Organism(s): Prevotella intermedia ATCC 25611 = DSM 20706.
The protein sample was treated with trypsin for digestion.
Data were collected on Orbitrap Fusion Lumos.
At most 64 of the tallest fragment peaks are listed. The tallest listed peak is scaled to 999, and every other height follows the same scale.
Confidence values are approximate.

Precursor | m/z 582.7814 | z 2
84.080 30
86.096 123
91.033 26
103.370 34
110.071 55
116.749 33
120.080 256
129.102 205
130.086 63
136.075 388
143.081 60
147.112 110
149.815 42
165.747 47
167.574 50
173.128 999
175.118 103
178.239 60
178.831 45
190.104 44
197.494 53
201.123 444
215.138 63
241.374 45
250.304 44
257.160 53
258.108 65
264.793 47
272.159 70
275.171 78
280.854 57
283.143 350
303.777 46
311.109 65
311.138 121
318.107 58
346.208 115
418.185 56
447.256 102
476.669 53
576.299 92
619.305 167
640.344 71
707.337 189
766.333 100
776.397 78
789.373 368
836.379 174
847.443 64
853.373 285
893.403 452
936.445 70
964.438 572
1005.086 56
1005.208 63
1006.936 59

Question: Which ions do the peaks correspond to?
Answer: y1 +K 147.112; y2 +Q 275.171; y3 +A 346.208; y4 +T 447.256; y5 +E 576.299; y6 +M 707.337; y7 +E 836.379; y8 +G 893.403; y9 +A 964.438; b2 +SL 201.123; b3 +A 272.159; y1-H2O 129.102; y1-NH3 130.086; y2-H2O 257.160; a2 173.128; int AGE 258.108; Imm-K-NH3 84.080; Imm-L/I 86.096

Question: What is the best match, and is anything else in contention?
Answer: SLAGEMETAQK
Match probability: 99%
Alternatives: none found

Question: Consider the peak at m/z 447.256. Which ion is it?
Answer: Identity of m/z 447.256: y4 - the last 4 residues (TAQK), charge 1+.

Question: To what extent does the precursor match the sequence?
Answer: Computed m/z 582.7819, giving -0.9 ppm error.

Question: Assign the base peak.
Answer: Ion a2 is the peak at m/z 173.128: the first 2 residues (SL), charge 1+, minus CO.